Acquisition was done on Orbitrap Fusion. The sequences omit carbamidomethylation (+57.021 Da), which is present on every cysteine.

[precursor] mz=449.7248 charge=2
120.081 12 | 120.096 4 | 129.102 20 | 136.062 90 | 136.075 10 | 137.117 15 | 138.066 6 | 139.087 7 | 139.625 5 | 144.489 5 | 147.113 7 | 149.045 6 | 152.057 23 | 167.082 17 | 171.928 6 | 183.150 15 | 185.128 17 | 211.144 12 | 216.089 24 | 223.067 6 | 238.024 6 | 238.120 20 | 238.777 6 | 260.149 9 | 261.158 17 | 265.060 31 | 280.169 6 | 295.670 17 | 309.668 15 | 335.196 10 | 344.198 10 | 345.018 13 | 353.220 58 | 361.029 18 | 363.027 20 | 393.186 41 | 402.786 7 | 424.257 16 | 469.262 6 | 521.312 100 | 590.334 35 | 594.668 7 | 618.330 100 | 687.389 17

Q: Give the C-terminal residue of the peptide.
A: R (arginine).

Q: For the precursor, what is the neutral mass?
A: 897.435 Da, found by subtracting 1.00728 from the m/z and multiplying the difference by 2.

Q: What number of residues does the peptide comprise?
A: 8 residues.

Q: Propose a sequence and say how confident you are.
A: LPS[Phospho]PAPAR[Label:13C(6)15N(4)] (very high, 99%)

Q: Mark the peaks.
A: [(183.15, "a2"), (185.13, "y1"), (211.14, "b2"), (261.16, "y5^2"), (265.06, "internal PS[Phospho]"), (280.17, "b3-98"), (295.67, "y6-98^2"), (344.20, "y7-98^2"), (353.22, "y3"), (393.19, "y7^2"), (424.26, "y4"), (521.31, "y5"), (590.33, "y6-98"), (687.39, "y7-98")]

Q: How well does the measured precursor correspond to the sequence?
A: The theoretical value, m/z 449.7247, yields a relative error of +0.2 ppm.

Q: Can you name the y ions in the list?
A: y1, y3, y4, y5 and y7.

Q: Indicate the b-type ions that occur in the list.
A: b2.

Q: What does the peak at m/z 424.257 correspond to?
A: m/z 424.257 is assigned as y4, that is, the last 4 residues (APAR), charge 1+.